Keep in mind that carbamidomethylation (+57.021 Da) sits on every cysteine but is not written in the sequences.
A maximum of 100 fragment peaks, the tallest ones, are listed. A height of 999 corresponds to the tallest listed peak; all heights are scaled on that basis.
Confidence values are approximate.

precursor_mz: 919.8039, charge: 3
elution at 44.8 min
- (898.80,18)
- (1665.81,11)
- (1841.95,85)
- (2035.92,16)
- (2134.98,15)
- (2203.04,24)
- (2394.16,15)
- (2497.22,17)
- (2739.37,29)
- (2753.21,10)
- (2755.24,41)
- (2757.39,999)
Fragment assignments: none
Assignment: AIELKPDM[+15.9949]ANAHQNLVYTIIGDDAK isolated at M+1
Conf.: doubtful
Other candidates: AIELKPDM[+15.9949]ANAHQ[+0.9840]NLVYTIIGDDAK [doubtful]; AIELKPDM[+15.9949]ANAHQN[+0.9840]LVYTIIGDDAK [doubtful]; AIELKPDM[+15.9949]AN[+0.9840]AHQNLVYTIIGDDAK [doubtful]

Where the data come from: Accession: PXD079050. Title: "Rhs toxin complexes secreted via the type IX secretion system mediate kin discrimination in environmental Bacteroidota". Sample species: Chryseobacterium nematophagum. The sample: material: culture supernatant (secreted proteins); genotype: wild type; time: overnight culture; extract: TCA precipitation. Digestion enzyme: trypsin. Source instrument: timsTOF HT.